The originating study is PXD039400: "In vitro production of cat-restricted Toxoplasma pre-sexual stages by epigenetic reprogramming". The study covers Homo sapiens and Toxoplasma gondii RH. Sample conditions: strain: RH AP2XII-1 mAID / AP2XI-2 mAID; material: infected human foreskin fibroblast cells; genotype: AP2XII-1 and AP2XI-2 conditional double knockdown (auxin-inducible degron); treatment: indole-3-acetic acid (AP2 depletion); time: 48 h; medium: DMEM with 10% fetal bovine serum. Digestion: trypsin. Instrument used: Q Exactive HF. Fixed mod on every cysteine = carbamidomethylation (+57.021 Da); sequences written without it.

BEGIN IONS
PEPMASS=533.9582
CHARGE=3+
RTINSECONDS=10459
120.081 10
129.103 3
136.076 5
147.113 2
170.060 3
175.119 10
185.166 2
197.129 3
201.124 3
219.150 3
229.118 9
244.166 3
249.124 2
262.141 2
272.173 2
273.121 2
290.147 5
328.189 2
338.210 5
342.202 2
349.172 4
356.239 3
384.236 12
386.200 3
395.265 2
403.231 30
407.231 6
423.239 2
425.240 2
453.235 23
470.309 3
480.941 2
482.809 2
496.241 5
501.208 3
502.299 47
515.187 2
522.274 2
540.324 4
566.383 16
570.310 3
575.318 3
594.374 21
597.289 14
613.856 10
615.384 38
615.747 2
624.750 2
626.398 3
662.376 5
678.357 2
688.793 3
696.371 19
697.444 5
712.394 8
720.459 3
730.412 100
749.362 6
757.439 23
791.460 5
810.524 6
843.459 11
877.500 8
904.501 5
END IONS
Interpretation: RNIPIYFVTFSDK
Certainty: 0.99
Also possible: none close
Modifications: none; Formula: C76H114N18O20; Precursor mass error: +4.4 ppm; Share of listed intensity explained: 21%; Bond coverage: 9 of 12; Taxon: Toxoplasma gondii; Neutral mass: 1598.853 Da
Labelled peaks: immonium F at 120.08; y(1)-H2O at 129.10; immonium Y at 136.08; y(1) at 147.11; y(2) at 262.14; y(5)-H2O++ at 290.15; y(3) at 349.17; a(3) at 356.24; b(3) at 384.24; y(4) at 496.24; b(5) at 594.37; y(5) at 597.29; b(6) at 757.44; b(7) at 904.50